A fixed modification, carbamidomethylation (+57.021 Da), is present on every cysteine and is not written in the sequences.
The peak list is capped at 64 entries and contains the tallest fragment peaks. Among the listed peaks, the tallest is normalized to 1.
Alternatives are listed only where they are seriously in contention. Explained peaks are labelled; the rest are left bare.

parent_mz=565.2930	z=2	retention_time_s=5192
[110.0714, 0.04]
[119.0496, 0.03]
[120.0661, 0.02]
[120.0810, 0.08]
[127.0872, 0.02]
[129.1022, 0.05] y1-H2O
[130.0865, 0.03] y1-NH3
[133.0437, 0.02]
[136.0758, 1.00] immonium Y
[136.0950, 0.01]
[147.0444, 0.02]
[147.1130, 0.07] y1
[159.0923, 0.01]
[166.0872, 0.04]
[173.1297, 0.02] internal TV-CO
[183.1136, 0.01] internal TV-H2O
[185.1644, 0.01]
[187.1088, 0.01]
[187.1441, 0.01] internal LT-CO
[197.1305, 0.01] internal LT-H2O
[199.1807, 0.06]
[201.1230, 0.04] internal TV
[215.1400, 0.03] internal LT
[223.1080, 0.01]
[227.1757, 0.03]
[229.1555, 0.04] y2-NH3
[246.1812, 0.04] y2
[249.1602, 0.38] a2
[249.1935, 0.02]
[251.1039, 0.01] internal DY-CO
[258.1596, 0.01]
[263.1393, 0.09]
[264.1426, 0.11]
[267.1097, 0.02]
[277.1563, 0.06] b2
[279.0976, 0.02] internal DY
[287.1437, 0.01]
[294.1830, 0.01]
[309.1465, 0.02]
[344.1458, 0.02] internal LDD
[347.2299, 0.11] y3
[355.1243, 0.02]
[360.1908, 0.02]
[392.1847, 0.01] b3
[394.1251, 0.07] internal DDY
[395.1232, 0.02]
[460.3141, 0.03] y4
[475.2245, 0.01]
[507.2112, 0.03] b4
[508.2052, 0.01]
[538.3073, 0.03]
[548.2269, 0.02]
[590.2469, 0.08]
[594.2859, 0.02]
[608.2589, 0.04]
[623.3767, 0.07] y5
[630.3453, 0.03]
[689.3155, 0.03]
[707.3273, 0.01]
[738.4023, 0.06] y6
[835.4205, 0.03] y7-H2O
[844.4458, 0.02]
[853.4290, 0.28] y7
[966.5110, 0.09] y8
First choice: YLDDYLTVK (near certain, 99%)
Elemental formula: C53H80N10O17; Calculated mass: 1128.5703 Da; Precursor error: +1.0 ppm; Intensity explained: 71%; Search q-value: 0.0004; From protein: type I protein arginine methyltransferase (prmt1, F1R3J9); Protein positions: 295-303; Organism: Danio rerio; Neutral mass: 1128.571 Da; Peptide ends: one end was not made by the enzyme

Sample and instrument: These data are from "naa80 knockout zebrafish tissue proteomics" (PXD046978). Material from Danio rerio was analysed. The sample was digested using trypsin. The mass spectrometer used was Orbitrap Exploris 480, with HCD as the fragmentation method.